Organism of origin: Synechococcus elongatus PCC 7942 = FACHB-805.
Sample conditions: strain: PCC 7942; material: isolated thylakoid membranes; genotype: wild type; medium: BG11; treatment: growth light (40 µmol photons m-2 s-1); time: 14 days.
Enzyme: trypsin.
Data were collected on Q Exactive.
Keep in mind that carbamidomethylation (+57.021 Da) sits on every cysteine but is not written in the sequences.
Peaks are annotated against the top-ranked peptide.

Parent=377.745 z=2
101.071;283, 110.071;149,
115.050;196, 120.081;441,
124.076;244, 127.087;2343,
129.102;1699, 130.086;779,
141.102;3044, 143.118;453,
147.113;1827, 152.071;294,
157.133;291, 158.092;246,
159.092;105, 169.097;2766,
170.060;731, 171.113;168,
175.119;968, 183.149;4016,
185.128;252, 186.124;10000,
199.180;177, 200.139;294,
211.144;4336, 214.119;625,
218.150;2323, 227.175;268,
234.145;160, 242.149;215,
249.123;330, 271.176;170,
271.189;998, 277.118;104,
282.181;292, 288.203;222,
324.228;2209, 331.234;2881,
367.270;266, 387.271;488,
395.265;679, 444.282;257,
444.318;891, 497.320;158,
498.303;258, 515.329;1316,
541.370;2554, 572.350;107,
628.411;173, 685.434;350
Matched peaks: 147.113: y1; 218.150: y2; 331.234: y3; 444.318: y4; 541.370: y5; 271.189: y5^2; 214.119: b2; 129.102: y1-H2O; 130.086: y1-NH3; 200.139: y2-H2O; 186.124: a2; 157.133: internal LA-CO; 183.149: internal PI-CO; 185.128: internal LA; 199.180: internal IL-CO; 211.144: internal PI; 227.175: internal IL; 324.228: internal PIL; 395.265: internal PILA
Possible identities:
1. NVPILAK [99%]
Modifications: none | Chemical formula: C35H63N9O9 | Monoisotopic mass: 753.4749 Da | Bonds covered: 5 of 6 | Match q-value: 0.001 | Measured neutral mass: 753.475 Da